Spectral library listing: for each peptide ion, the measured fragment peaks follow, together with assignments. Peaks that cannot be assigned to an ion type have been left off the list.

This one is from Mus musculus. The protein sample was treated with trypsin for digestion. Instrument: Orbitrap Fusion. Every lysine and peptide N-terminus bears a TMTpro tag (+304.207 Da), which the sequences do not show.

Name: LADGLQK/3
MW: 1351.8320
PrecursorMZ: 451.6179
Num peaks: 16
187.072 78 internal AD
226.164 105 y1++
281.681 175 y2-NH3++
305.215 477 intact tag
390.305 312 a1
418.300 824 b1
489.337 477 b2
561.368 91 y2-H2O
562.354 303 y2-NH3
579.380 266 y2
604.364 714 b3
633.391 63 a4
643.376 45 b4-H2O
661.386 999 b4
746.475 112 a5
774.471 53 b5
Reliability: 0.99